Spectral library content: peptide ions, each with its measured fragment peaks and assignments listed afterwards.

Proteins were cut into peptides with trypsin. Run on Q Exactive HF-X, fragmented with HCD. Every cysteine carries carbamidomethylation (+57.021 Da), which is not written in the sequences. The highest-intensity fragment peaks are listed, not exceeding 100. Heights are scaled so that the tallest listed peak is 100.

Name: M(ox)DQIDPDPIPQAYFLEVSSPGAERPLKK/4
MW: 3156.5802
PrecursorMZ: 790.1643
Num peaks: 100
101.0732 3 imm. Q
115.0887 4
116.0723 4
117.6730 3
117.7286 4
117.7847 3
120.0824 5 imm. F
129.1043 5 y1-H2O
133.0879 10
136.0775 5 imm. Y
147.1149 7 y1
175.1222 3
177.1154 3
183.1519 15
185.0944 4
198.1264 5
211.1479 3
213.0899 13
217.1402 5
226.1217 24 internal PGA
245.1359 4
263.0730 5 b2
286.1451 9
297.1601 19 internal PQA
300.9291 6
310.1438 3 internal PDP
357.1825 4 internal DQI
391.1335 15 b3
399.2296 4
423.2338 3
432.2317 3
460.2256 8 internal PQAY
464.6960 26
476.2210 5 a4
495.2670 3 internal AYFL
498.3103 8 y9 2+
504.2186 14 b4
541.8269 5 y10 2+
579.3024 3
585.3433 3 y11 2+
585.8445 3 y11 2+ isotope
601.2383 4 b5-H2O
607.2974 6 internal PQAYF
608.3082 3
619.2470 31 b5
634.8818 3 y12 2+
635.3836 5 y12 2+ isotope
668.8323 4
692.3835 3
699.4016 6 y13 2+
699.9027 7 y13 2+ isotope
700.7228 6
706.3964 36 y19 3+
706.7285 73 y19 3+ isotope
713.3890 3
720.3820 5 internal PQAYFL
755.9421 6 y14 2+
757.3496 5
766.3879 3
773.4100 3
781.4122 3
781.9028 5
813.3295 3
829.5036 6
829.9823 9
831.3292 40 b7
849.4177 8
862.5269 33
911.0101 7 y16 2+
911.5106 10 y16 2+ isotope
928.3840 11 b8
946.5342 13 y17 2+
947.0302 23 y17 2+ isotope
948.5042 4
950.4572 3
962.4954 6
977.4794 3
986.5338 4
989.5241 3
990.5139 4
995.6116 17 y9
1010.5490 3
1011.0608 7
1041.4628 16 b9
1050.0735 3 y19-H2O 2+
1050.5847 4
1059.0883 53 y19 2+
1059.5890 100 y19 2+ isotope
1061.5751 3
1082.6731 4
1083.6447 3
1085.5012 11
1164.6523 3
1169.6805 10 y11
1184.5729 11
1205.6154 4
1268.7633 5
1336.6620 3
1397.7819 3 y13
1398.7906 3 y13 isotope
Certainty: near certain